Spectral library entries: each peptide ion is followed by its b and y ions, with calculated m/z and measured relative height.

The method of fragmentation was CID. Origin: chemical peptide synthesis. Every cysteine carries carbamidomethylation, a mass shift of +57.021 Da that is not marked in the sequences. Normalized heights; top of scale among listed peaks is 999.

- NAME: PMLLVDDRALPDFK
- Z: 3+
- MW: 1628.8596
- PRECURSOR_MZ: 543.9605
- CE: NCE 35
(205.108, 2) "y3++"
(229.101, 109) "b2"
(253.634, 1) "y4++"
(294.181, 275) "y2"
(310.176, 3) "y5++"
(342.185, 88) "b3"
(409.208, 12) "y3"
(423.745, 54) "y7++"
(455.269, 69) "b4"
(470.750, 18) "b8++"
(481.259, 662) "y8++"
(506.261, 129) "y4"
(506.268, 129) "b9++"
(554.337, 52) "b5"
(562.810, 166) "b10++"
(588.306, 144) "y10++"
(611.337, 13) "b11++"
(619.345, 7) "y5"
(644.848, 165) "y11++"
(668.850, 242) "b12++"
(669.364, 430) "b6"
(690.382, 16) "y6"
(701.390, 999) "y12++"
(766.911, 305) "y13++"
(784.391, 41) "b7"
(846.483, 12) "y7"
(940.492, 16) "b8"
(961.510, 9) "y8"
(1011.529, 21) "b9"
(1076.537, 2) "y9"
(1124.613, 54) "b10"
(1175.605, 1) "y10"
(1288.690, 2) "y11"
(1336.693, 1) "b12"
(1401.774, 1) "y12"
$$$$

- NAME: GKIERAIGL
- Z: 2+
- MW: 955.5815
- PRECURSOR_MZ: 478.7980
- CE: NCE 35
(186.124, 292) "b2"
(189.123, 119) "y2"
(265.176, 4) "y5++"
(292.679, 17) "b5++"
(299.208, 140) "b3"
(302.207, 32) "y3"
(328.198, 35) "b6++"
(373.245, 15) "y4"
(384.740, 756) "b7++"
(386.240, 38) "y7++"
(413.251, 344) "b8++"
(428.250, 53) "b4"
(450.287, 93) "y8++"
(529.346, 135) "y5"
(584.352, 99) "b5"
(655.389, 143) "b6"
(658.388, 522) "y6"
(768.473, 266) "b7"
(771.472, 999) "y7"
(825.494, 49) "b8"
$$$$

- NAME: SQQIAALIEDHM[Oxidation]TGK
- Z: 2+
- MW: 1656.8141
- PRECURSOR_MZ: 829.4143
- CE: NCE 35
(305.182, 44) "y3"
(344.156, 253) "b3"
(417.177, 13) "y7++"
(452.217, 128) "y4"
(457.241, 186) "b4"
(528.278, 149) "b5"
(530.261, 35) "y9++"
(589.276, 354) "y5"
(599.315, 218) "b6"
(601.298, 93) "y11++"
(657.840, 92) "y12++"
(677.327, 106) "b12++"
(704.303, 445) "y6"
(712.399, 514) "b7"
(721.869, 489) "y13++"
(756.362, 70) "b14++"
(825.483, 8) "b8"
(833.346, 49) "y7"
(946.430, 966) "y8"
(954.525, 168) "b9"
(1059.514, 770) "y9"
(1069.552, 119) "b10"
(1130.551, 800) "y10"
(1201.588, 999) "y11"
(1206.611, 144) "b11"
(1314.672, 201) "y12"
(1353.647, 114) "b12"
(1442.731, 92) "y13"
(1454.694, 72) "b13"
(1511.716, 56) "b14"
$$$$

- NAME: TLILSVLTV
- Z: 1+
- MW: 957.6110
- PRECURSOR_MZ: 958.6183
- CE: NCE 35
(328.223, 5) "b3"
(332.218, 6) "y3"
(431.286, 22) "y4"
(441.307, 140) "b4"
(518.318, 33) "y5"
(528.339, 59) "b5"
(627.408, 270) "b6"
(631.403, 42) "y6"
(740.492, 319) "b7"
(744.487, 61) "y7"
(841.539, 999) "b8"
(857.571, 3) "y8"
$$$$

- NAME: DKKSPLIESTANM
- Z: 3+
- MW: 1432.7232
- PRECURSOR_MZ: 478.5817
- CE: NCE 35
(150.058, 43) "y1"
(230.132, 8) "b4++"
(244.129, 12) "b2"
(264.101, 32) "y2"
(335.138, 11) "y3"
(335.200, 11) "b6++"
(372.224, 8) "b3"
(391.742, 36) "b7++"
(436.186, 21) "y4"
(456.263, 36) "b8++"
(459.256, 151) "b4"
(523.218, 12) "y5"
(550.303, 108) "b10++"
(556.309, 35) "b5"
(585.822, 230) "b11++"
(595.808, 43) "y11++"
(642.843, 999) "b12++"
(652.261, 24) "y6"
(669.393, 9) "b6"
(765.345, 1) "y7"
(782.477, 3) "b7"
(911.520, 1) "b8"
(1062.514, 1) "y10"
(1099.599, 1) "b10"
(1170.636, 1) "b11"
$$$$

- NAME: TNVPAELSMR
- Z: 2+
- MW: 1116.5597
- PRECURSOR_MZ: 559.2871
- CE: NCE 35
(175.119, 6) "y1"
(216.098, 260) "b2"
(306.159, 10) "y2"
(315.166, 271) "b3"
(318.163, 1) "y5++"
(393.191, 31) "y3"
(402.208, 39) "y7++"
(412.219, 13) "b4"
(451.742, 75) "y8++"
(483.256, 7) "b5"
(506.276, 26) "y4"
(508.763, 6) "y9++"
(612.299, 12) "b6"
(635.318, 13) "y5"
(706.355, 24) "y6"
(725.383, 20) "b7"
(803.408, 999) "y7"
(812.415, 7) "b8"
(902.476, 85) "y8"
(943.455, 7) "b9"
(1016.519, 1) "y9"
$$$$